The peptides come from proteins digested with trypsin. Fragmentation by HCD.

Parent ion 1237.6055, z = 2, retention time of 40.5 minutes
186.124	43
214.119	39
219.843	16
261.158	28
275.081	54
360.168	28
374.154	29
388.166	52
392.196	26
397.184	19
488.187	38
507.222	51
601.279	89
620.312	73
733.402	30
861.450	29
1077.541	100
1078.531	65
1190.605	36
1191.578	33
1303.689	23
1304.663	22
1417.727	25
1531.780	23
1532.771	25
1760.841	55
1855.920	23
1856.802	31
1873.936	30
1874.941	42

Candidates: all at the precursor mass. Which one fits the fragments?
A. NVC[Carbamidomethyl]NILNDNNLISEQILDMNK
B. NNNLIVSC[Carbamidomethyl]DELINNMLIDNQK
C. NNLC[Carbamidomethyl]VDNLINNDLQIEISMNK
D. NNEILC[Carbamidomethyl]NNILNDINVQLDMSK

Option A: NVC[Carbamidomethyl]NILNDNNLISEQILDMNK. Match counts for b and y ions: 17 for A, 1 for B, 7 for C and 0 for D.

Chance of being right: 99%
Fragment ions: {"261.158": "y(2)", "392.196": "y(3)", "507.222": "y(4)", "620.312": "y(5)", "733.402": "y(6)", "861.450": "y(7)", "1077.541": "y(9)", "1190.605": "y(10)", "1303.689": "y(11)", "1417.727": "y(12)", "1531.780": "y(13)", "1760.841": "y(15)", "1873.936": "y(16)", "214.119": "b(2)", "374.154": "b(3)", "488.187": "b(4)", "601.279": "b(5)", "1855.920": "y(16)-H2O", "186.124": "a(2)", "275.081": "C[Carbamidomethyl]N internal", "388.166": "C[Carbamidomethyl]NI internal", "1532.771": "y(13) isotope", "1874.941": "y(16) isotope"}